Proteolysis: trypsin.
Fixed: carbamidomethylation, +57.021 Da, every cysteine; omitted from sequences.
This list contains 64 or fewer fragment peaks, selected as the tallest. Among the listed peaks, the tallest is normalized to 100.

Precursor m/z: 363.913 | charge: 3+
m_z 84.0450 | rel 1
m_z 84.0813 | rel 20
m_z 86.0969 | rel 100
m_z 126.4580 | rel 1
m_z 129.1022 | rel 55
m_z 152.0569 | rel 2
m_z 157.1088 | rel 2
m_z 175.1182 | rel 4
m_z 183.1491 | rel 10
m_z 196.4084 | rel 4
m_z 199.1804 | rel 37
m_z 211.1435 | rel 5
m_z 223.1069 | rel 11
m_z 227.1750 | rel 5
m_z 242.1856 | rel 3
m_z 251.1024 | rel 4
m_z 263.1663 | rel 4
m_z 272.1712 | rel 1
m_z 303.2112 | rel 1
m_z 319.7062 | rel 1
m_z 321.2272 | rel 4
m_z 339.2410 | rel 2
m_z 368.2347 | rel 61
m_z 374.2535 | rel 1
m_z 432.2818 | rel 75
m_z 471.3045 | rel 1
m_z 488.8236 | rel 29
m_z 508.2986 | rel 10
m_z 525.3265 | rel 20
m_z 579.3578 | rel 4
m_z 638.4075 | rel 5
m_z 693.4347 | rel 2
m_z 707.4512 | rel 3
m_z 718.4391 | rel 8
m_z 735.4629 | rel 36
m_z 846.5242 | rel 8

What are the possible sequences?
IIKPLPRPR, probability 99%

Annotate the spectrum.
86.0969 → L/I immonium
432.2818 → y7^2
368.2347 → y6^2
199.1804 → a2
735.4629 → y6
488.8236 → y8^2
525.3265 → y4
84.0813 → K-NH3 immonium
508.2986 → y4-NH3
183.1491 → int PL-CO
846.5242 → y7-NH3
718.4391 → y6-NH3
638.4075 → y5
227.1750 → b2
211.1435 → int PL
175.1182 → y1
263.1663 → y4^2
242.1856 → int IK
339.2410 → int IKP
157.1088 → y1-H2O
319.7062 → y5^2
272.1712 → y2

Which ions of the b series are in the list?
b2.